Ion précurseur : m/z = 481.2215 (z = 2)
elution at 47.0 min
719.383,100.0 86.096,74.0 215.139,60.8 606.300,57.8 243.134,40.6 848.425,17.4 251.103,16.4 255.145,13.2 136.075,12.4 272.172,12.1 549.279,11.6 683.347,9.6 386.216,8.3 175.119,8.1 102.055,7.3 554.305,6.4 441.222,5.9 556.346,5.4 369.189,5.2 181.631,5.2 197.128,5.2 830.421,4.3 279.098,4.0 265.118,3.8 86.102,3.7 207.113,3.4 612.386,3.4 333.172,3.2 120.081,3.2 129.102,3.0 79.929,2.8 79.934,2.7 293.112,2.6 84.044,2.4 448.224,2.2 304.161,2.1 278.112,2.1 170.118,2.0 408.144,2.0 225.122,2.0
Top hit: DYELHER 0.65
Interpreted peaks:
- 84.04: imm. E-H2O
- 86.10: imm. L/I
- 102.06: imm. E
- 136.08: imm. Y
- 175.12: y(1)+
- 251.10: a(2)+
- 279.10: b(2)+
- 304.16: y(2)+
- 333.17: y(5)-H2O++
- 408.14: b(3)+
- 441.22: y(3)+
- 554.31: y(4)+
- 683.35: y(5)+

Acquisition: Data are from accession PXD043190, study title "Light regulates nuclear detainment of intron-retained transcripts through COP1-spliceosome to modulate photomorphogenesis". The sample is from Arabidopsis thaliana. Immunoprecipitation of tagged DCS proteins, on-bead Lys-C/trypsin digestion, StageTip cleanup; Easy-nLC 1200 with a 35 cm C18 column, 75 min gradient; Orbitrap Eclipse DDA with HCD fragmentation and ion-trap MS2. The sample: genotype: DCS3 overexpression (HA tag); treatment: immunoprecipitation bait DCS3 (HA tag). Enzyme used for proteolysis: trypsin. Which fragmentation method? HCD.